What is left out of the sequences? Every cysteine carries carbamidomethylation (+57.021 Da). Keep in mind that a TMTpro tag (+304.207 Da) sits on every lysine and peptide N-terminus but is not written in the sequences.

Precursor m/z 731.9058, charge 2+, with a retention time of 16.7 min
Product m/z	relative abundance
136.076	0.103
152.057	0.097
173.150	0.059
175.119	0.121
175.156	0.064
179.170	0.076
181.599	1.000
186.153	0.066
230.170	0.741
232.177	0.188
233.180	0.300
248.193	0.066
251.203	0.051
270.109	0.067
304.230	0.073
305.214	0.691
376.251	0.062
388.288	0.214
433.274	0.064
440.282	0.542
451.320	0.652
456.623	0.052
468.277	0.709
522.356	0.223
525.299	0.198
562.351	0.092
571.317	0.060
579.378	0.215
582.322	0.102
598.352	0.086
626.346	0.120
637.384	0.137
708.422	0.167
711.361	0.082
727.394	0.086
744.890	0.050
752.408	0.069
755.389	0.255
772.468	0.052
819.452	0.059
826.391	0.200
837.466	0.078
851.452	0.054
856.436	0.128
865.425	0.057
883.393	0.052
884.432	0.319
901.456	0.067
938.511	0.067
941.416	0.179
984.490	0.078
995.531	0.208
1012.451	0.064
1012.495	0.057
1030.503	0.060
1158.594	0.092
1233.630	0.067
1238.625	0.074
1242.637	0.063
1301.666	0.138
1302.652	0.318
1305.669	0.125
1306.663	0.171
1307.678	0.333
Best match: YGTEEQK
ID confidence: 99%
Modified residues: only the fixed ones; Cleavages seen: 6 of 6; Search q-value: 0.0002
What each peak is:
136.076: immonium Y
305.214: tag ion
440.282: a1
451.320: y1
468.277: b1
525.299: b2
562.351: y2-NH3
579.378: y2
598.352: a3
626.346: b3
708.422: y3
727.394: a4
755.389: b4
819.452: y4-H2O
837.466: y4
856.436: a5
884.432: b5
938.511: y5
984.490: a6
995.531: y6
1012.495: b6

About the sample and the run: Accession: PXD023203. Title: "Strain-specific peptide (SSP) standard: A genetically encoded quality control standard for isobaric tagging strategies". Organism(s): Mus musculus. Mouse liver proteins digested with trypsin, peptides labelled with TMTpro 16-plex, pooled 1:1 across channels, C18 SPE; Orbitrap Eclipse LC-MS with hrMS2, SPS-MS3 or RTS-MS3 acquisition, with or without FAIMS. Experimental condition: material: liver; mixed channels: liver from 8 mouse strains (129S1/SvImJ, A/J, C57BL/6J, CAST/EiJ, NOD/ShiLtJ, NZO/HlLtJ, PWK/PhJ, WSB/EiJ). The digesting enzyme was trypsin. Instrument = Orbitrap Eclipse; fragmentation = HCD.